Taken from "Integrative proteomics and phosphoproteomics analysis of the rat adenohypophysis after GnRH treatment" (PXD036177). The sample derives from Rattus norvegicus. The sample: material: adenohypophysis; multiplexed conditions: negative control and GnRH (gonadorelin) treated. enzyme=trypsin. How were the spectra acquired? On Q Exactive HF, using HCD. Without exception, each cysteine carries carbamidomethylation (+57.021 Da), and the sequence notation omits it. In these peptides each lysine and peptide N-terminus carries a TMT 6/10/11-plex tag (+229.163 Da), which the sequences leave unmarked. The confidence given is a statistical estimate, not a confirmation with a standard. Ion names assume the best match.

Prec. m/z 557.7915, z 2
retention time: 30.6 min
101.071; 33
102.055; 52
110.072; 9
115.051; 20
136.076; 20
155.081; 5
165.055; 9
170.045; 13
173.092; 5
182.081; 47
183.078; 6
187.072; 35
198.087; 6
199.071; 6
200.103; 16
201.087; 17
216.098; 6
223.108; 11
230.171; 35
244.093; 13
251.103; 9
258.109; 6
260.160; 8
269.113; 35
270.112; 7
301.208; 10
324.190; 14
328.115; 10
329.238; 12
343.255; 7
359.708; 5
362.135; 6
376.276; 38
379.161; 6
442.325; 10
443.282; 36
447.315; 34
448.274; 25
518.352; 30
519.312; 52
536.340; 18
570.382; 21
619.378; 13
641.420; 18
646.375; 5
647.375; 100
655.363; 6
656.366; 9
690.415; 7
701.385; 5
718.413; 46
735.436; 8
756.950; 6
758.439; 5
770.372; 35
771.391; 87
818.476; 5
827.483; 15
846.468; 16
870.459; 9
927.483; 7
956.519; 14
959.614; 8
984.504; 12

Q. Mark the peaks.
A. 647.375 [b4], 519.312 [b3], 182.081 [y1], 718.413 [b5], 269.113 [y2], 230.171 [tag ion], 101.071 [imm(Q)], 448.274 [b2], 136.076 [imm(Y)], 846.468 [b6], 619.378 [a4], 301.208 [b1], 251.103 [y2-H2O], 690.415 [a5], 379.161 [y3-H2O], 818.476 [a6], 701.385 [b5-NH3]

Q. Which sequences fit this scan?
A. AFAQAQSY
Match probability: 99%

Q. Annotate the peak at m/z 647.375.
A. m/z 647.375 represents b4, namely the first 4 residues (AFAQ), charge 1+.

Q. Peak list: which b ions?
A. b1, b2, b3, b4, b5 and b6.